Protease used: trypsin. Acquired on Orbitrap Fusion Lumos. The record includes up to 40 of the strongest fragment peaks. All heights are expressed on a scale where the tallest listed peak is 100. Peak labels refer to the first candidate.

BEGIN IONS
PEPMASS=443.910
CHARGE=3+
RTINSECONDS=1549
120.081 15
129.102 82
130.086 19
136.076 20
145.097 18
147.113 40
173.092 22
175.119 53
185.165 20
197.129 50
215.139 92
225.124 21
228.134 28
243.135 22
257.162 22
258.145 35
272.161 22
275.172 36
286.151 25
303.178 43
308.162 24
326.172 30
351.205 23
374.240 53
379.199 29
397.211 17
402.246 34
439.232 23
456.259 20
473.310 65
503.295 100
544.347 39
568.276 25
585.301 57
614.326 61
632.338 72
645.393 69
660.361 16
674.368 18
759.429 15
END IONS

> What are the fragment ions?
y1 175.119, y2-NH3 286.151, y2 303.178, y5-NH3^2+ 308.162, y3 402.246, b4-NH3 439.232, b4 456.259, y4 503.295, b5-NH3 568.276, b5 585.301, y5-H2O 614.326, y5 632.338

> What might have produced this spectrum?
#1 KAQQELETVQR, near certain

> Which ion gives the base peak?
m/z 503.295 is due to y4, that is, the last 4 residues (TVQR), charge 1+.

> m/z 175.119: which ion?
Assignment for m/z 175.119: y1, i.e. the last residue (R), charge 1+.

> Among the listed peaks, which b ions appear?
b4 and b5.

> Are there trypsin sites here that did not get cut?
The sequence shows 1: after K1.